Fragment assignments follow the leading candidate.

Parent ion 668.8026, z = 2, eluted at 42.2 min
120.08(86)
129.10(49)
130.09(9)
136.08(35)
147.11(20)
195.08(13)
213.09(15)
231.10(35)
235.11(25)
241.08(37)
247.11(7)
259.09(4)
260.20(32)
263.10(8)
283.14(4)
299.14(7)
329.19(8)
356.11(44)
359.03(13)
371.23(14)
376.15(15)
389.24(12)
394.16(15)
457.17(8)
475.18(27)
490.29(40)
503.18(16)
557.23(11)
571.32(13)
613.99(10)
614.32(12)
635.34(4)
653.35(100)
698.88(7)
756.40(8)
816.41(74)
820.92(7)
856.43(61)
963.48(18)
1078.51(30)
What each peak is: 147.11 [y1 +K] | 260.20 [y2 +I] | 389.24 [y3 +E] | 490.29 [y4 +T] | 653.35 [y5 +Y] | 816.41 [y6 +Y] | 963.48 [y7 +F] | 1078.51 [y8 +D] | 259.09 [b2 +EE] | 129.10 [y1-H2O] | 130.09 [y1-NH3] | 371.23 [y3-H2O] | 635.34 [y5-H2O] | 241.08 [b2-H2O] | 356.11 [b3-H2O] | 503.18 [b4-H2O] | 231.10 [a2] | 235.11 [DF-CO internal] | 263.10 [DF internal] | 376.15 [YTE-H2O internal] | 394.16 [YTE internal] | 557.23 [YYTE internal] | 120.08 [F immonium] | 136.08 [Y immonium]
Top hit: EEDFYYTEIK (confident, 99%)
Theoretical neutral mass: 1335.5871 Da
Precursor error: +2.7 ppm
Backbone bonds with an ion: 8 of 9
Protein match: Zinc finger protein 704 (ZNF704, Q6ZNC4)
Residues: 231-240
Organism: Homo sapiens
Residues the ladder does not order: none

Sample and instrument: Derived from Homo sapiens. The spectra were recorded with HCD fragmentation.